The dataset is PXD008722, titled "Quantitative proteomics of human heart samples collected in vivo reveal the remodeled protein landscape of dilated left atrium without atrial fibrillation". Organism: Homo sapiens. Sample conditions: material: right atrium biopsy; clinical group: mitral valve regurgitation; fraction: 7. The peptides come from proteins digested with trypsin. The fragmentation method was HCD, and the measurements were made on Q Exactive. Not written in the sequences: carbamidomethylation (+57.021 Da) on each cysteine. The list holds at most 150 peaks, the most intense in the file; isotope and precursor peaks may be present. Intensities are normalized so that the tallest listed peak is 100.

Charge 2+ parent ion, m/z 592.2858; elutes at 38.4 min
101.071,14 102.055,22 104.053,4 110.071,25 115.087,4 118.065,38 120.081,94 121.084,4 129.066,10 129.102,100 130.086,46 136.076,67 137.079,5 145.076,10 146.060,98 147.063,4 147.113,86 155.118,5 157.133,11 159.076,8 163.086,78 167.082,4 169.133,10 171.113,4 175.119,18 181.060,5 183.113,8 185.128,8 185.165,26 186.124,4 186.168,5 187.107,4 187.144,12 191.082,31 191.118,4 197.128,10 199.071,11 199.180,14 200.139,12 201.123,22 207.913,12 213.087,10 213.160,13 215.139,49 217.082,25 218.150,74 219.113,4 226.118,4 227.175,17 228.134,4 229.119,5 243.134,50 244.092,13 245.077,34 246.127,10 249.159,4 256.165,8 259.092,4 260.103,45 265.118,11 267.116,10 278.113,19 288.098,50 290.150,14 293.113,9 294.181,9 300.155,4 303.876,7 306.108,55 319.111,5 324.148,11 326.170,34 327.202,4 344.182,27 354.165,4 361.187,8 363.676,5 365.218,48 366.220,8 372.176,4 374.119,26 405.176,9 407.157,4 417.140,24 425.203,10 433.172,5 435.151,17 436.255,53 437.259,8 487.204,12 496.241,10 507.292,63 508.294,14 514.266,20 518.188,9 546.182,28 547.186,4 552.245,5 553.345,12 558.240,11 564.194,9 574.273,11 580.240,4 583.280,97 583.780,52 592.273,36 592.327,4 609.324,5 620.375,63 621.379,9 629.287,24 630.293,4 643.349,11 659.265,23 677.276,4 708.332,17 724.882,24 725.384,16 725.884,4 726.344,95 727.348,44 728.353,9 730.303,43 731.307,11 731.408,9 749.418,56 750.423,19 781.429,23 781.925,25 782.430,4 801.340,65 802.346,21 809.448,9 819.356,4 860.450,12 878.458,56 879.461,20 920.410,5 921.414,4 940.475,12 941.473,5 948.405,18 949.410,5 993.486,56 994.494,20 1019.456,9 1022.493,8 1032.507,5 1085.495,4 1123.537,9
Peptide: W[Trp->Kynurenin]DEELAAFAK, 90%
Modifications: oxidation to kynurenine on W1
Elemental formula: C54H78N12O18
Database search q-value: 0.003
Taxon: Homo sapiens
Neutral mass: 1182.557 Da
Order not shown by the fragments: none
Matched peaks: 102.055 imm E, 120.081 imm F, 121.084 imm F M+1, 129.102 y1-H2O, 130.086 y1-NH3, 147.113 y1, 157.133 LA-CO internal, 163.086 a1, 185.128 LA internal, 191.118 AF-CO internal, 200.139 y2-H2O, 201.123 y2-NH3, 215.139 EL-CO internal, 217.082 DE-CO internal, 218.150 y2, 219.113 AF internal, 243.134 EL internal, 245.077 DE internal, 256.165 LAA internal, 259.092 EE internal, 278.113 a2, 288.098 b2-H2O, 290.150 AAF internal, 306.108 b2, 354.165 EEL-H2O internal, 361.187 AAFA internal, 365.218 y3, 366.220 y3 M+1, 372.176 EEL internal, 374.119 DEE internal, 407.157 a3, 417.140 b3-H2O, 435.151 b3, 436.255 y4, 437.259 y4 M+1, 487.204 DEEL internal, 507.292 y5, 508.294 y5 M+1, 546.182 b4-H2O, 547.186 b4-H2O M+1, 564.194 b4, 583.280 prec-H2O++, 583.780 prec-H2O++ M+1, 620.375 y6, 621.379 y6 M+1, 659.265 b5-H2O, 677.276 b5, 730.303 b6-H2O, 731.307 b6-H2O M+1, 731.408 y7-H2O, 749.418 y7, 750.423 y7 M+1, 801.340 b7-H2O, 802.346 b7-H2O M+1, 819.356 b7, 860.450 y8-H2O, 878.458 y8, 879.461 y8 M+1, 948.405 b8-H2O, 949.410 b8-H2O M+1, 993.486 y9, 994.494 y9 M+1